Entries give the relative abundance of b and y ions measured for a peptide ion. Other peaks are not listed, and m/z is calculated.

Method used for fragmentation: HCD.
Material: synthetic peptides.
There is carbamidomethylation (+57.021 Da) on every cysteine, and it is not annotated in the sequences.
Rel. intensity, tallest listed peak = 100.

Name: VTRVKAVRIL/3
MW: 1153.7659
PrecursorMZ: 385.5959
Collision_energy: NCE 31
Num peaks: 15
132.10 5 y1
201.12 2 b2
245.19 1 y2
328.22 2 b6(2+)
357.22 4 b3
401.29 6 y3
456.29 2 b4
477.83 6 y8(2+)
500.36 12 y4
528.36 100 y9(2+)
571.39 27 y5
584.39 5 b5
655.42 2 b6
699.49 4 y6
798.56 5 y7

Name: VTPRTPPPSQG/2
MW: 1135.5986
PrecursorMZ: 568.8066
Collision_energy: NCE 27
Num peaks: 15
201.12 56 b2
204.10 23 y2
326.69 5 b6(2+)
375.22 17 b7(2+)
388.18 6 y4
423.75 8 b8(2+)
468.75 100 y9(2+)
485.24 15 y5
519.27 7 y10(2+)
531.29 11 b10(2+)
555.32 23 b5
582.29 20 y6
749.43 10 b7
933.52 41 b9
936.49 90 y9

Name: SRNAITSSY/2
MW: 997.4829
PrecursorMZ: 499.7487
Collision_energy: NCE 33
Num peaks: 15
182.08 100 y1
215.11 2 b4(2+)
244.14 4 b2
269.11 69 y2
271.66 2 b5(2+)
322.18 9 b6(2+)
356.15 6 y3
358.18 4 b3
365.70 1 b7(2+)
429.22 30 b4
457.19 3 y4
542.30 69 b5
643.35 47 b6
730.38 43 b7
817.42 45 b8